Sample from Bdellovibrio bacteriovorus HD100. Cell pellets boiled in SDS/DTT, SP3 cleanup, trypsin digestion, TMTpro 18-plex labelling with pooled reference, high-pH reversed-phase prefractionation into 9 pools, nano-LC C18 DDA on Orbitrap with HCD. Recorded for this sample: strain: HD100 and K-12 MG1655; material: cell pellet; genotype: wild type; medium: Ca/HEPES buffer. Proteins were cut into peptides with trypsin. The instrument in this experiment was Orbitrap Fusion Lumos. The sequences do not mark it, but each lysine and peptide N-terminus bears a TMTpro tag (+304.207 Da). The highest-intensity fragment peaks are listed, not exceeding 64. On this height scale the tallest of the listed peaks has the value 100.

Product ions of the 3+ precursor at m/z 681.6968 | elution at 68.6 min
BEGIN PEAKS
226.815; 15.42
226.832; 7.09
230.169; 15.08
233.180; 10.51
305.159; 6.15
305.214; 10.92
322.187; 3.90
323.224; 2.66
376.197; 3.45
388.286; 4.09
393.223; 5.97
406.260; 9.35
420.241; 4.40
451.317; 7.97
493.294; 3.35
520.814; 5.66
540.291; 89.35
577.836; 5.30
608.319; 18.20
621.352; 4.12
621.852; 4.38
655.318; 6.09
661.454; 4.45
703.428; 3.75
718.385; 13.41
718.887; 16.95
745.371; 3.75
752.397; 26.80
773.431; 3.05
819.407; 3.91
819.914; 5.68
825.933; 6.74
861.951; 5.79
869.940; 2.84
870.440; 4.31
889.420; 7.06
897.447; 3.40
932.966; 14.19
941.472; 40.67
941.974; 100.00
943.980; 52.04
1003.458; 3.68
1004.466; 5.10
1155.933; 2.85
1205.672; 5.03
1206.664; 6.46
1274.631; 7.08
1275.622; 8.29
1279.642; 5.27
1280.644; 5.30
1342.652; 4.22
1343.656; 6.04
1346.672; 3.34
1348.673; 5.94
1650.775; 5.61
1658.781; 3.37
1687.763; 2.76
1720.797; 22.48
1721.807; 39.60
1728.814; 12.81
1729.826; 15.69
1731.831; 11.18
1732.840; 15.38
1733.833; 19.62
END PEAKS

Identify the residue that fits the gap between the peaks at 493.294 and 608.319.
The gap is 115.025, which matches aspartate (D), residue mass 115.027.

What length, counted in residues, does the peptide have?
It contains 12 residues.

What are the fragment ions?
[(322.187, "y2 +FR"), (393.223, "y3 +A"), (540.291, "y4 +F"), (655.318, "y5 +D"), (889.420, "y7 +SF"), (1003.458, "y8 +N"), (718.385, "y9^2 +K"), (819.407, "y11^2 +SD"), (406.260, "b1 +T"), (493.294, "b2 +S"), (608.319, "b3 +D"), (520.814, "b4^2 +K"), (577.836, "b5^2 +N"), (621.352, "b6^2 +S"), (752.397, "b8^2 +FD"), (825.933, "b9^2 +F"), (305.159, "y2-NH3"), (376.197, "y3-NH3"), (305.214, "tag ion"), (621.852, "b6^2 M+1"), (718.887, "y9^2 M+1"), (819.914, "y11^2 M+1")]

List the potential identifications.
TSDKNSFDFAFR
Chance of being right: 0.99